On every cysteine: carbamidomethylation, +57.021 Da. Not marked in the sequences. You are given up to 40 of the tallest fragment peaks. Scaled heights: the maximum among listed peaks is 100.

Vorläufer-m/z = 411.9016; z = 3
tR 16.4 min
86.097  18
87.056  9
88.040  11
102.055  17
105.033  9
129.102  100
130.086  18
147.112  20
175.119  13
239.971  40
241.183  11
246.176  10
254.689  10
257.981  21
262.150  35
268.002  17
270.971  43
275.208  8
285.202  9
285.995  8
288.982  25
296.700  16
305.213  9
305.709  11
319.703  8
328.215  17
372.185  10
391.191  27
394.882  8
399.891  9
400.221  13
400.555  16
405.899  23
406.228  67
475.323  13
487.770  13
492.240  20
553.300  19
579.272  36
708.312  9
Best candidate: KRKLESTESR
Confidence in the match: very strong, 99%
Could also be: none found
Elemental formula: C50H92N18O18; Theoretical neutral mass: 1232.6837 Da; Precursor error: -0.6 ppm; Cleavages seen: 8 of 9; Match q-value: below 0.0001; Protein match: Prelamin-A/C (LMNA, P02545); Protein's organism: Homo sapiens; Precursor neutral mass: 1232.683 Da; Order not shown by the fragments: K3-L4
Peaks accounted for:
  86.10 imm L/I
  102.06 imm E
  175.12 y1
  254.69 b4-H2O++
  262.15 y2
  285.20 b2
  319.70 b5-NH3++
  328.22 b5++
  391.19 y3
  405.90 precursor-H2O+++
  406.23 precursor-NH3+++
  492.24 y4
  553.30 y9++
  579.27 y5
  708.31 y6

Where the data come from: The study covers Homo sapiens and Mus musculus. Digestion: trypsin. Tandem mass spectra were obtained on Q Exactive.